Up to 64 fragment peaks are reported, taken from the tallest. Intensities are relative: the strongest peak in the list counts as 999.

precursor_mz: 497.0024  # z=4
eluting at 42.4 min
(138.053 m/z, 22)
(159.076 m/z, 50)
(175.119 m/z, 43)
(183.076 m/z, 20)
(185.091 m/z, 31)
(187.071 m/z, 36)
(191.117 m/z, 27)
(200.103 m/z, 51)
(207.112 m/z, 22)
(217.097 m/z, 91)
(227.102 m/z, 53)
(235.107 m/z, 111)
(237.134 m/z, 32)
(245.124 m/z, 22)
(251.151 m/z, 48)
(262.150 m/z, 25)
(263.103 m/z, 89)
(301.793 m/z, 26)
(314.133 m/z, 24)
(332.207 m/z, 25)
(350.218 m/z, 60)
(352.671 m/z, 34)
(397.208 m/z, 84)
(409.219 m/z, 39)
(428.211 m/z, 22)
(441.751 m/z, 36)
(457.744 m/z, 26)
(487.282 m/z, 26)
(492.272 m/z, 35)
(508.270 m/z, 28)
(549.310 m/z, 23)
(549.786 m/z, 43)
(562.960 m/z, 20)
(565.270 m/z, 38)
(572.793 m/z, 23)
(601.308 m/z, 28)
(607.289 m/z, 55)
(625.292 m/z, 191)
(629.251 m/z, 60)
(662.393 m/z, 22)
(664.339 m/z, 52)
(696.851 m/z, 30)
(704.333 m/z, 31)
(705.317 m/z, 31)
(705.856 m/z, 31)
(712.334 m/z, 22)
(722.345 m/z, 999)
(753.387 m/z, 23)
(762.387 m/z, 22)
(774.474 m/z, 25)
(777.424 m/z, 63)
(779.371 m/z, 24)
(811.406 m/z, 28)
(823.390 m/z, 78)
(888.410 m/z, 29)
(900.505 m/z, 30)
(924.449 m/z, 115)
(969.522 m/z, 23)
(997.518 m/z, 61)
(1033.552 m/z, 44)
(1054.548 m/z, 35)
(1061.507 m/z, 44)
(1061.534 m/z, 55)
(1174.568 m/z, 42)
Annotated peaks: y1 +R at 175.12, y2 +S at 262.15, y3 +F at 409.22, y5 +ES at 625.29, y6 +P at 722.35, y7 +T at 823.39, y8 +T at 924.45, y9 +H at 1061.51, y10 +I at 1174.57, y12^2 +HV at 705.86, y13^2 +L at 762.39, b2 +FD at 263.10, b6 at 712.33, b7 +V at 811.41, b9 +IH at 1061.53, y2-NH3 at 245.12, y5-H2O at 607.29, y6-H2O at 704.33, y6-NH3 at 705.32, y6-H2O^2 at 352.67, y12-H2O^2 at 696.85, y13-H2O^2 at 753.39, b7-H2O^2 at 397.21, b10-H2O^2 at 572.79, a2 at 235.11, a9 at 1033.55, internal DA-CO at 159.08, internal DA at 187.07, internal AQ at 200.10, internal PE at 227.10, internal HV at 237.13, internal LH at 251.15, internal PES at 314.13, internal LHV at 350.22, internal DAQL at 428.21
Suggested sequence: FDAQLHVIHTTPESFSR [99%]
Formula: C89H133N25O27
Theoretical neutral mass: 1983.9803 Da
Precursor mass error: +0.1 ppm
Bond coverage: 13 of 16
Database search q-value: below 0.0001
Species: Sordaria macrospora
Precursor neutral mass: 1983.980 Da

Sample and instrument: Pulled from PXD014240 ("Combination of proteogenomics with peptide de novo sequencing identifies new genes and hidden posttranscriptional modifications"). The sample was sourced from Sordaria macrospora. Recorded for this sample: strain: R19027 (wild type); genotype: wild type; genome: PRJNA391581; material: mycelium; time: 7 days; medium: BMM liquid medium; method: trypsin digestion, pH 8. Proteins were cut into peptides with trypsin.